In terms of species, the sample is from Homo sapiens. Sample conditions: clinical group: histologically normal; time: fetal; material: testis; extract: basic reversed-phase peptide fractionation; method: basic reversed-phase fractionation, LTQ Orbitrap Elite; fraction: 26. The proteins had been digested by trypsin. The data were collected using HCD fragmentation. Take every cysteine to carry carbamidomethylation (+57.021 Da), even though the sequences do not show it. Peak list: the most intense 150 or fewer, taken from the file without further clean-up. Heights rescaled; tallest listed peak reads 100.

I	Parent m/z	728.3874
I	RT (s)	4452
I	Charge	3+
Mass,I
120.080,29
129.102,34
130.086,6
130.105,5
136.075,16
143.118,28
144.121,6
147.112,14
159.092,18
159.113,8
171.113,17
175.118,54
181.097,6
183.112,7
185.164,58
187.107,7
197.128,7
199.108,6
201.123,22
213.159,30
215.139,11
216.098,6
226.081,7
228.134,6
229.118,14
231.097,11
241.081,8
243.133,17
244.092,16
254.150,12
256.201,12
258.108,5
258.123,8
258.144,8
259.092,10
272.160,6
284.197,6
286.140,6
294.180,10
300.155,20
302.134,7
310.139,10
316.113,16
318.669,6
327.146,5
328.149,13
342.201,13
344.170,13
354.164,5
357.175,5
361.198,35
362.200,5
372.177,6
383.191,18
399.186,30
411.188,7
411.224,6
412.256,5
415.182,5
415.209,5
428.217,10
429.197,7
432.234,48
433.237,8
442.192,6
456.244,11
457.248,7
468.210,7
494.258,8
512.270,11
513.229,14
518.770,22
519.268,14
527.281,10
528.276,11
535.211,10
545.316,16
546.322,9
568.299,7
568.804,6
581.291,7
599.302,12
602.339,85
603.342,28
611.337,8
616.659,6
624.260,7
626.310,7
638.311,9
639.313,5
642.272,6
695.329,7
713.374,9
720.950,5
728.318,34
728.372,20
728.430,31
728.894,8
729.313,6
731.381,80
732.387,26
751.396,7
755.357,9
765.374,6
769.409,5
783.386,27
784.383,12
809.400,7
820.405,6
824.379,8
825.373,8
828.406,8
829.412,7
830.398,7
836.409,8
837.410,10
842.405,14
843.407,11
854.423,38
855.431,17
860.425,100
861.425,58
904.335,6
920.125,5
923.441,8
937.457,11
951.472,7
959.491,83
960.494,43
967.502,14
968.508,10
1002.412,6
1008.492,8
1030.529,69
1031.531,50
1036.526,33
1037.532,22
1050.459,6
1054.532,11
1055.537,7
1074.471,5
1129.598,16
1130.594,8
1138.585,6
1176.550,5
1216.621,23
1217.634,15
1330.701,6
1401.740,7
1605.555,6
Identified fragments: 175.118 y1, 361.198 y2, 432.234 y3, 545.316 y4, 602.339 y5, 731.381 y6, 860.425 y7, 959.491 y8, 1030.529 y9, 1129.598 y10, 1216.621 y11, 213.159 b2, 342.201 b3, 456.244 b4, 783.386 b7, 854.423 b8, 967.502 b9, 1054.532 b10, 344.170 y2-NH3, 415.209 y3-NH3, 713.374 y6-H2O, 842.405 y7-H2O, 765.374 b7-H2O, 836.409 b8-H2O, 1036.526 b10-H2O, 185.164 a2, 143.118 int. VA-CO, 159.113 int. SV-CO, 171.113 int. VA, 181.097 int. PT-H2O, 183.112 int. LS-H2O, 187.107 int. SV, 199.108 int. PT, 201.123 int. LS, 215.139 int. IE-CO, 216.098 int. EN-CO, 226.081 int. EN-H2O, 229.118 int. VE, 231.097 int. TE, 241.081 int. EE-H2O, 243.133 int. IE, 244.092 int. EN, 254.150 int. ALS-H2O, 258.123 int. AW, 258.144 int. SVA, 259.092 int. EE, 272.160 int. ALS, 300.155 int. AVE, 302.134 int. TEA, 310.139 int. PTE-H2O, 316.113 int. EEG, 328.149 int. PTE, 357.175 int. IEN, 399.186 int. PTEA, 415.182 int. VEEG, 429.197 int. AVEE, 442.192 int. ENPT, 512.270 int. PTEAL, 599.302 int. PTEALS, 159.092 imm. W, 144.121 int. VA-CO iso1, 362.200 y2 iso1, 433.237 y3 iso1, 457.248 b4 iso1, 546.322 y4 iso1, 603.342 y5 iso1, 732.387 y6 iso1, 784.383 b7 iso1, 843.407 y7-H2O iso1, 855.431 b8 iso1, 861.425 y7 iso1, 960.494 y8 iso1, 968.508 b9 iso1, 1031.531 y9 iso1, 1037.532 b10-H2O iso1, 1055.537 b10 iso1, 1130.594 y10 iso1, 1217.634 y11 iso1
Best hit: VIENPTEALSVAVEEGLAWR
Confidence: confident, 99%
Close rivals: none found
Precursor error: +6.1 ppm
Intensity explained: 71%
Bonds covered: 16 of 19